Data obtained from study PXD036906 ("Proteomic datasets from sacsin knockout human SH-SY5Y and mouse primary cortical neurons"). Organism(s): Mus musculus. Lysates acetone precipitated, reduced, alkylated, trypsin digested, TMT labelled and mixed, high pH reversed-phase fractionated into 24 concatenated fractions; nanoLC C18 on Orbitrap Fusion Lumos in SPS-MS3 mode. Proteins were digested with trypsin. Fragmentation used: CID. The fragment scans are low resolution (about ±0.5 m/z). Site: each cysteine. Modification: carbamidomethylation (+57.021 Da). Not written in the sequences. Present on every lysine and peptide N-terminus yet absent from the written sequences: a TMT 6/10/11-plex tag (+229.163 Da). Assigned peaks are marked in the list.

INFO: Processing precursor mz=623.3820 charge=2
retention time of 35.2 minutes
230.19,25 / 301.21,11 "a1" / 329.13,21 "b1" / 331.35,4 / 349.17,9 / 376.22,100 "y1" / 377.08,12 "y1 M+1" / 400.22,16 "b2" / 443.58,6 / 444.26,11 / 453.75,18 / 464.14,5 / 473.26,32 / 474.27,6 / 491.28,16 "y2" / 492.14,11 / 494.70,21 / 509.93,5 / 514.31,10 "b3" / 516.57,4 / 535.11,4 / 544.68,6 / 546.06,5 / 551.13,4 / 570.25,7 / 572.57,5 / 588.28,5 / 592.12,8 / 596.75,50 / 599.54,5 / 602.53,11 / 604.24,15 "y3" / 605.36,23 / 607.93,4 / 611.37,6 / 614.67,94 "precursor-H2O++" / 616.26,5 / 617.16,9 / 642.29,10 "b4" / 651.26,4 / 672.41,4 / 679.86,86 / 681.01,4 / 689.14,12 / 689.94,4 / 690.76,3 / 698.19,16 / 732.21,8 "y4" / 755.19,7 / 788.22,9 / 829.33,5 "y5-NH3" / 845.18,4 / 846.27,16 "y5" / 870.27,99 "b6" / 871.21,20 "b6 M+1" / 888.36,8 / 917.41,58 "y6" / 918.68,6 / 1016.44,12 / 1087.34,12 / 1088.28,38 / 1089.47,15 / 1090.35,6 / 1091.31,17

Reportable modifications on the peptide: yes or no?
No modification to report.

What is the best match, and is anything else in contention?
VANQLDK - confident

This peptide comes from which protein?
Protein MTSS 1 (Mtss1, Q8R1S4), residues 118 to 124.